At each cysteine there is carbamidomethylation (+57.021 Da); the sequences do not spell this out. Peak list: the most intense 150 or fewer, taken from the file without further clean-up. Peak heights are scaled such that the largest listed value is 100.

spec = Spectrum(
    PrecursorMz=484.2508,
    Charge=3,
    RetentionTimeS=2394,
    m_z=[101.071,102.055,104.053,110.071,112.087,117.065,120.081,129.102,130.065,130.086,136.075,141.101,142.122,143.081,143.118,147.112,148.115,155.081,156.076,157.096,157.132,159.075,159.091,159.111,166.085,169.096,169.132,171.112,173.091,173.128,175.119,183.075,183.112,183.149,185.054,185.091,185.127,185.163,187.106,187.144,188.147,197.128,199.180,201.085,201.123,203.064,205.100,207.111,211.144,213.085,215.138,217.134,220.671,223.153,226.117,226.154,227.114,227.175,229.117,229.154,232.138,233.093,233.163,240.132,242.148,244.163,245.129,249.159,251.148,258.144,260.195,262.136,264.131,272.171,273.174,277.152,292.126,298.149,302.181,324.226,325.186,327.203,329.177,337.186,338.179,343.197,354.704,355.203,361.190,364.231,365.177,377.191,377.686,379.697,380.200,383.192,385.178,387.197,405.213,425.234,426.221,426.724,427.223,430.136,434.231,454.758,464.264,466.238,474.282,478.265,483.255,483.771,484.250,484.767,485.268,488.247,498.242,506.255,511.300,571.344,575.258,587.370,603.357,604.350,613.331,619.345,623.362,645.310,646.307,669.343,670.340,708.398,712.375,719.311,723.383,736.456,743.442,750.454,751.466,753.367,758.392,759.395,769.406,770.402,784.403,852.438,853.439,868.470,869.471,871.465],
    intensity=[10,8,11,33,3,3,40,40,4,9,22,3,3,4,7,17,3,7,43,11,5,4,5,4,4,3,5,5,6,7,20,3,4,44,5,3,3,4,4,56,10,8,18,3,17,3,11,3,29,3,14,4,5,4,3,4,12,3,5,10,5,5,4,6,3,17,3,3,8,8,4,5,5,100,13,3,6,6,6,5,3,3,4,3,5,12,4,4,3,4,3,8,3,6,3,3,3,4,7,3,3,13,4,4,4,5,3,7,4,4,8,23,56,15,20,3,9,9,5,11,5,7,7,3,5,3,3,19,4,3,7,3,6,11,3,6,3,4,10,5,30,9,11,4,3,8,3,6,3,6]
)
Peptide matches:
#1 TIQYLIGSGMDPR, probability 99%
Chemical formula: C63H103N17O20S
Theoretical neutral mass: 1449.7286 Da
Error: +1.4 ppm
Share of listed intensity explained: 29%
Order not shown by the fragments: T1-I2, G7-S8, G9-M10
Explained peaks: y1 +R = 175.12 | y2 +P = 272.17 | y3 +D = 387.20 | y5 +GM = 575.26 | y7 +GS = 719.31 | b2 +TI = 215.14 | b3 +Q = 343.20 | b4 +Y = 506.26 | b5 +L = 619.35 | b2-18 = 197.13 | b3-18 = 325.19 | b4-18 = 488.25 | a2 = 187.14 | a4 = 478.27 | p^3 = 484.25 | internal IGS-18 = 240.13 | internal IGS = 258.14 | internal IQY = 405.21 | Imm-Q = 101.07 | Imm-M = 104.05 | Imm-R-17 = 112.09 | Imm-Y = 136.08 | a2 13C = 188.15 | y2 13C = 273.17

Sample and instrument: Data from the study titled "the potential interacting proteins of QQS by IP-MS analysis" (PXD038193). In terms of species, the sample is from Arabidopsis thaliana. Sample details: material: anthers; time: flower stage 12-15; genotype: wild type; extract: anti-FLAG immunoprecipitation. Protein cleavage by trypsin. Peptides were fragmented with HCD and the spectra were recorded on LTQ.